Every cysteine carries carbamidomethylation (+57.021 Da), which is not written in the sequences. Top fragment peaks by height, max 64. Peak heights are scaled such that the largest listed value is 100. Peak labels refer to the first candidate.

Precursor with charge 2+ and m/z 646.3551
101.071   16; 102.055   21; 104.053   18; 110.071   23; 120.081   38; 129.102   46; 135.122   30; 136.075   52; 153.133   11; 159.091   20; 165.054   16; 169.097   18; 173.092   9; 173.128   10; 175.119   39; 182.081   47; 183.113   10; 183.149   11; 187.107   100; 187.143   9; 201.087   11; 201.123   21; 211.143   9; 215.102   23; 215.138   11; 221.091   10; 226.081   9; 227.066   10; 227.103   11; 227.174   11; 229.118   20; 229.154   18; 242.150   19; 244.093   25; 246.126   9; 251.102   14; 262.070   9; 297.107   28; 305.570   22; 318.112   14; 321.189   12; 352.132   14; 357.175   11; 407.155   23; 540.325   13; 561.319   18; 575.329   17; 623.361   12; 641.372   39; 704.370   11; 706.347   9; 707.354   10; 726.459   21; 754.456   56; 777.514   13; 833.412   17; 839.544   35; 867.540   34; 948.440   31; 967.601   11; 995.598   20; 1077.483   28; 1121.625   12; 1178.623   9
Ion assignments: y1 (182.08), y2 (297.11), b5 (540.33), b6 (641.37), b6++ (321.19), b7 (754.46), b8 (867.54), b9 (995.60), y3-H2O (407.16), b6-H2O (623.36), a7 (726.46), a8 (839.54), a9 (967.60), int LQD (357.18), imm. Q (101.07), imm. Y (136.08)
Proposed peptides:
#1 RVAVNTLLQDY [0.99]
Mods: none | Molecular formula: C57H94N16O18 | Monoisotopic mass: 1290.6932 Da | Precursor mass error: +1.9 ppm | Matched intensity: 32% | Bonds covered: 6 of 10 | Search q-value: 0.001 | Organism: Mus musculus | Neutral mass: 1290.696 Da | Order taken from the database: R1-N5

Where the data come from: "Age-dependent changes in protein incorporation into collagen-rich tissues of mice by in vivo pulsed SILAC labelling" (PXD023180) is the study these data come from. Sample: Mus musculus. Conditions of this sample: treatment: pulsed SILAC heavy lysine diet. The digestion used trypsin. Note that fragmentation was by HCD.